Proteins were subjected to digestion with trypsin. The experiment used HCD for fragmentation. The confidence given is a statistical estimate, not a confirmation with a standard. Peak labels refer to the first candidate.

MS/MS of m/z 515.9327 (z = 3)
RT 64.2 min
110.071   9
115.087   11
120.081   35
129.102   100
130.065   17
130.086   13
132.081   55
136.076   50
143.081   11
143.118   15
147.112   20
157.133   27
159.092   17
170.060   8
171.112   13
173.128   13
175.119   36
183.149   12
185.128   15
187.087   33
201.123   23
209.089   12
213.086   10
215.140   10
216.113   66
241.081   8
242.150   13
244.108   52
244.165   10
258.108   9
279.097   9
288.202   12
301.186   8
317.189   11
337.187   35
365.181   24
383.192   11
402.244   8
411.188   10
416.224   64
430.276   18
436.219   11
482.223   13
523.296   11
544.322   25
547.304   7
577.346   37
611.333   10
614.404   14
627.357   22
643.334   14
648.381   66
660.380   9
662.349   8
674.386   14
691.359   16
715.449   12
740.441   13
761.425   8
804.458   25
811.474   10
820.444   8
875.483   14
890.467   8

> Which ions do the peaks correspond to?
y1 +R 175.119
y4 +PGS 416.224
y5 +K 544.322
y6 +M[Oxidation] 691.359
y8 +AL 875.483
y10(2+) +GL 523.296
b2 +GW 244.108
y6-64 627.357
y7-64 740.441
y12-17(2+) 643.334
a2 216.113
internal GLA 242.150
imm(W) 159.092

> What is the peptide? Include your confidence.
GWQEGLALM[Oxidation]KPGSR (confidence 0.99)

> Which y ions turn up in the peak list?
y1, y4, y5, y6, y8 and y10.